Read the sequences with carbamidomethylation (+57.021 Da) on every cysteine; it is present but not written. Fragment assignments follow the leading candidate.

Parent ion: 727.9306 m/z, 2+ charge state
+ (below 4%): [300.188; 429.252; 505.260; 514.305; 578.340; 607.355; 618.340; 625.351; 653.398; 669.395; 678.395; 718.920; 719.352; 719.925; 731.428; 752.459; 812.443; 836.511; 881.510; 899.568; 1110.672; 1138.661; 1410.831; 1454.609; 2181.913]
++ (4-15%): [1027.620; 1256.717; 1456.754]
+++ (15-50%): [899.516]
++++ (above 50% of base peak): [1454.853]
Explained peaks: y4 505.26, y5 +L 618.34, y6 +I 731.43, y8 +PA 899.52, y9 +K 1027.62, y9 2+ 514.31, y10 2+ +Q 578.34, y11 +T 1256.72, y12 2+ +V 678.40, b3 +VVT 300.19, b6 +QKP 653.40, y8-H2O 881.51, y10-NH3 1138.66, y12-H2O 2+ 669.40, p-H2O 2+ 718.92, p 1454.85, int. PAILTE 625.35
Shortlist:
1. VVTQKPAILTEQK, very high
Modifications: none
Theoretical neutral mass: 1453.8504 Da
Precursor mass error: -2.6 ppm
Intensity explained: 86%
Cleavages seen: 9 of 12
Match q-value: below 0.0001

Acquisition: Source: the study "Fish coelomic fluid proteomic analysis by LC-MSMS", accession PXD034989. Proteolytic enzyme: trypsin. Spectrometer: timsTOF Pro.